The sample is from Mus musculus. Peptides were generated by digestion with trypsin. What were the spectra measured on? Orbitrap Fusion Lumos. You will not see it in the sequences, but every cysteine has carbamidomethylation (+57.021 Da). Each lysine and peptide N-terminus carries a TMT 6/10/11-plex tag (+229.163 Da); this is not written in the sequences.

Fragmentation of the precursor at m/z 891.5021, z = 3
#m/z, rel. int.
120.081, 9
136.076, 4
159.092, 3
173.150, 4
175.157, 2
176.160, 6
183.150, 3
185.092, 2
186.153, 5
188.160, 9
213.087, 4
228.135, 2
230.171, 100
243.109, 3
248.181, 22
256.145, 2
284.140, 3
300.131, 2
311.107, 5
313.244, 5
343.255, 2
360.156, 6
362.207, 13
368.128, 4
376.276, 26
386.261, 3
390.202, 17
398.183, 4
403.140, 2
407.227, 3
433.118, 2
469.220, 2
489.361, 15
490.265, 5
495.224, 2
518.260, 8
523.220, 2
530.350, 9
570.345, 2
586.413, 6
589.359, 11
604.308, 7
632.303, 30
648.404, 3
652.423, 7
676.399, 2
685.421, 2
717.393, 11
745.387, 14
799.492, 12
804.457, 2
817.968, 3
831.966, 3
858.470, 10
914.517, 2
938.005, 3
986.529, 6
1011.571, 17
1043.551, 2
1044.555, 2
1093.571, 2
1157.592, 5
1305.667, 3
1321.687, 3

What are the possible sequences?
CQNILQGNFKPDFYLK (0.99)

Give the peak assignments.
376.276,y_1
489.361,y_2
652.423,y_3
799.492,y_4
914.517,y_5
1011.571,y_6
390.202,b_1
518.260,b_2
632.303,b_3
745.387,b_4
858.470,b_5
986.529,b_6
1043.551,b_7
1157.592,b_8
676.399,y_7-17^2
362.207,a_1
490.265,a_2
604.308,a_3
717.393,a_4
185.092,internal-PD-28
213.087,internal-PD
228.135,internal-NI
243.109,internal-QN
300.131,internal-QGN
360.156,internal-PDF
523.220,internal-PDFY
570.345,internal-KPD
120.081,F immonium
136.076,Y immonium
230.171,tag ion
1044.555,b_7 isotope